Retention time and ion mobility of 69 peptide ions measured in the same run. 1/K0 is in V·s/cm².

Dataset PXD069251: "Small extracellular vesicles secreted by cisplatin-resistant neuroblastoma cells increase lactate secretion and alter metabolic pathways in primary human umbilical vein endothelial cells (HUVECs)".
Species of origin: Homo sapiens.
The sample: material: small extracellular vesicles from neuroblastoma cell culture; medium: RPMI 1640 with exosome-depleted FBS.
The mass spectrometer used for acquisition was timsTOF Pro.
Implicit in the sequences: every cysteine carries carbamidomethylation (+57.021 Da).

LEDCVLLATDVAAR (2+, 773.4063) RT 36.8 min; 1/K0 = 1.021
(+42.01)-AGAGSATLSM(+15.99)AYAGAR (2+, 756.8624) RT 21.9 min; 1/K0 = 1.056
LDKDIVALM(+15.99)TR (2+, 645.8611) RT 22.4 min; 1/K0 = 0.948
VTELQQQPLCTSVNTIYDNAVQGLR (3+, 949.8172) RT 48.0 min; 1/K0 = 1.091
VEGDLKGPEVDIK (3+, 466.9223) RT 21.7 min; 1/K0 = 0.803
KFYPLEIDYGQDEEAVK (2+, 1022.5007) RT 35.3 min; 1/K0 = 1.143
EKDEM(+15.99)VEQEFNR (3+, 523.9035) RT 14.1 min; 1/K0 = 0.779
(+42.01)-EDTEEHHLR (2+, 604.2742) RT 9.2 min; 1/K0 = 0.897
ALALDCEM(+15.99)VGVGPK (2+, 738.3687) RT 28.4 min; 1/K0 = 1.030
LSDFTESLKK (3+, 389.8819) RT 19.2 min; 1/K0 = 0.728
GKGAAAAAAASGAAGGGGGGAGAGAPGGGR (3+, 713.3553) RT 10.9 min; 1/K0 = 1.020
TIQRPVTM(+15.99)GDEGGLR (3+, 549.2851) RT 14.7 min; 1/K0 = 0.812
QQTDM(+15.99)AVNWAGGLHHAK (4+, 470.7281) RT 17.1 min; 1/K0 = 0.754
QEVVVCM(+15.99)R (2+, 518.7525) RT 12.2 min; 1/K0 = 0.840
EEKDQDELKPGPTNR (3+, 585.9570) RT 9.6 min; 1/K0 = 0.814
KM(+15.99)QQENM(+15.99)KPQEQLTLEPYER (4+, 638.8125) RT 19.9 min; 1/K0 = 0.814
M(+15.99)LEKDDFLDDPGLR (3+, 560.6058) RT 30.7 min; 1/K0 = 0.853
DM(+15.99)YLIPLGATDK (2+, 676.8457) RT 37.3 min; 1/K0 = 0.953
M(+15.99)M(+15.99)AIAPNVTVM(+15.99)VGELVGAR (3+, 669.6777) RT 42.8 min; 1/K0 = 0.987
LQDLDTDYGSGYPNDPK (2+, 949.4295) RT 25.9 min; 1/K0 = 1.098
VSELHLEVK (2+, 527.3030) RT 19.5 min; 1/K0 = 0.862
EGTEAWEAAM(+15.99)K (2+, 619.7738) RT 16.6 min; 1/K0 = 0.878
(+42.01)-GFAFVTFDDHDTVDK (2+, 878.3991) RT 41.3 min; 1/K0 = 1.113
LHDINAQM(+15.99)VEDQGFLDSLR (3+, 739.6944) RT 37.5 min; 1/K0 = 0.885
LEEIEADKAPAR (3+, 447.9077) RT 14.1 min; 1/K0 = 0.801
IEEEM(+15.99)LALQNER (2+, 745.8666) RT 23.0 min; 1/K0 = 0.983
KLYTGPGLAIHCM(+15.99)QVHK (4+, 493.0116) RT 17.5 min; 1/K0 = 0.779
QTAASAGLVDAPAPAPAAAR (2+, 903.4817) RT 24.8 min; 1/K0 = 1.091
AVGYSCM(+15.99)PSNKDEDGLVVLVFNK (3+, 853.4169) RT 40.3 min; 1/K0 = 1.086
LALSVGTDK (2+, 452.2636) RT 20.9 min; 1/K0 = 0.802
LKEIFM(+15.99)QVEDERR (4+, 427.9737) RT 20.9 min; 1/K0 = 0.745
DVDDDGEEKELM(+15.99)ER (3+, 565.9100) RT 16.2 min; 1/K0 = 0.848
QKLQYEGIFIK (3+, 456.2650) RT 29.5 min; 1/K0 = 0.824
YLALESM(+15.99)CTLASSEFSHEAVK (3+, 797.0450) RT 33.8 min; 1/K0 = 1.039
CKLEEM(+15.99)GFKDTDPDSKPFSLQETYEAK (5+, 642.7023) RT 27.6 min; 1/K0 = 0.953
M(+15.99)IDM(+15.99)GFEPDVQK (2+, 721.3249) RT 23.0 min; 1/K0 = 0.972
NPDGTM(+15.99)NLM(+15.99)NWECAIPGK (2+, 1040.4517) RT 35.2 min; 1/K0 = 1.167
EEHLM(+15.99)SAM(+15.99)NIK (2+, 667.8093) RT 11.0 min; 1/K0 = 0.929
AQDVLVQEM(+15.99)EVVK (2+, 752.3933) RT 26.9 min; 1/K0 = 1.003
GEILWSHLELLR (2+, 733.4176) RT 43.3 min; 1/K0 = 0.997
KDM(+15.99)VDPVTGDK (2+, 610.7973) RT 10.2 min; 1/K0 = 0.895
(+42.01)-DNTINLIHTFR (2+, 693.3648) RT 36.5 min; 1/K0 = 1.005
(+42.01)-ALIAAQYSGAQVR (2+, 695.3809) RT 30.4 min; 1/K0 = 1.020
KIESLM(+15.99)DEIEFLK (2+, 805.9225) RT 38.9 min; 1/K0 = 1.079
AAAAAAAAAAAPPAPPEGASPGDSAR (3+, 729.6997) RT 22.2 min; 1/K0 = 0.973
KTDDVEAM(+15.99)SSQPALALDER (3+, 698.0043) RT 22.8 min; 1/K0 = 0.863
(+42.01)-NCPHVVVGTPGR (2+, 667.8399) RT 22.3 min; 1/K0 = 0.930
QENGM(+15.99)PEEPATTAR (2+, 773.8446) RT 10.7 min; 1/K0 = 0.980
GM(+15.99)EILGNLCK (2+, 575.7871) RT 25.3 min; 1/K0 = 0.881
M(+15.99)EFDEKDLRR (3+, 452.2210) RT 12.7 min; 1/K0 = 0.741
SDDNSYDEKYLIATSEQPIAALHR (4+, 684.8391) RT 36.8 min; 1/K0 = 0.898
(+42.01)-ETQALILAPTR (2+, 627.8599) RT 34.6 min; 1/K0 = 0.925
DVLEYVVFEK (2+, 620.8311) RT 44.1 min; 1/K0 = 0.896
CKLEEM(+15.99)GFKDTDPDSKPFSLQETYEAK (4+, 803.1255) RT 27.6 min; 1/K0 = 0.960
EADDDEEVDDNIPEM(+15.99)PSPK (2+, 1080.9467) RT 23.2 min; 1/K0 = 1.142
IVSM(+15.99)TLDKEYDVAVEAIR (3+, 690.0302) RT 37.6 min; 1/K0 = 0.944
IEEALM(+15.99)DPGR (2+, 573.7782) RT 17.1 min; 1/K0 = 0.884
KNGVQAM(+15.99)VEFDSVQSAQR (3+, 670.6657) RT 21.0 min; 1/K0 = 0.842
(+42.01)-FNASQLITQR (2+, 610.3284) RT 36.9 min; 1/K0 = 0.908
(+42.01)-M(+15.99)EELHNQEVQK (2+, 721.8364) RT 12.1 min; 1/K0 = 0.975
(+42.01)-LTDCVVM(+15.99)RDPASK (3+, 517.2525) RT 19.3 min; 1/K0 = 0.798
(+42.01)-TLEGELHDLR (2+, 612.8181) RT 28.0 min; 1/K0 = 0.939
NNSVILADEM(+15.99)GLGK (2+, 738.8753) RT 27.0 min; 1/K0 = 0.962
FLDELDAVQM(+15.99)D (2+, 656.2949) RT 40.6 min; 1/K0 = 0.929
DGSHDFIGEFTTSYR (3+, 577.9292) RT 35.8 min; 1/K0 = 0.833
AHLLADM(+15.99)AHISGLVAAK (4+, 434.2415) RT 26.1 min; 1/K0 = 0.747
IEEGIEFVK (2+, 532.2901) RT 28.4 min; 1/K0 = 0.838
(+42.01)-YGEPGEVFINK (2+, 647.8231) RT 34.6 min; 1/K0 = 0.912
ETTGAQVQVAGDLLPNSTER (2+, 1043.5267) RT 33.1 min; 1/K0 = 1.166